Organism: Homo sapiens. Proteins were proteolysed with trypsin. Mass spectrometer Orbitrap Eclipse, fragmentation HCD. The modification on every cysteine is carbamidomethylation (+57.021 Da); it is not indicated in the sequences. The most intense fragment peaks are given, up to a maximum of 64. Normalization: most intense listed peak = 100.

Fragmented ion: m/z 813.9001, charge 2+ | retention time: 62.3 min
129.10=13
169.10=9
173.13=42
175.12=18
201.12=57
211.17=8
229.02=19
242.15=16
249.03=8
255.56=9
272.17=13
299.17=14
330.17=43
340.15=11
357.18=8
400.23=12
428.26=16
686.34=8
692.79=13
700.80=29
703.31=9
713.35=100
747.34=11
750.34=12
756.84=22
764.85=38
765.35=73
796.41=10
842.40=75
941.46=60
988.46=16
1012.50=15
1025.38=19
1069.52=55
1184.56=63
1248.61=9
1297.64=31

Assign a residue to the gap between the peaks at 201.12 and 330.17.
That is a gap of 129.05, so it matches glutamate (E) (residue mass 129.04).

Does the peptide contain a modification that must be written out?
Yes - deamidation on N5.

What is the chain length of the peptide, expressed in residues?
The peptide has 16 residues.

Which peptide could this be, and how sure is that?
* SLELN[Deamidated]GAVEPSEGAPR (0.99)

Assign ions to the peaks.
169.10 [internal AP] | 173.13 [a2] | 175.12 [y1] | 201.12 [b2] | 272.17 [y2] | 330.17 [b3] | 357.18 [internal LN[Deamidated]GA] | 400.23 [y4] | 686.34 [b7] | 713.35 [y7] | 842.40 [y8] | 941.46 [y9] | 1012.50 [y10] | 1069.52 [y11] | 1184.56 [y12] | 1297.64 [y13]

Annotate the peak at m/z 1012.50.
m/z 1012.50 corresponds to y10, i.e. the last 10 residues (AVEPSEGAPR), charge 1+.

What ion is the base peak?
The peak at m/z 713.35 comes from y7, that is, the last 7 residues (PSEGAPR), charge 1+.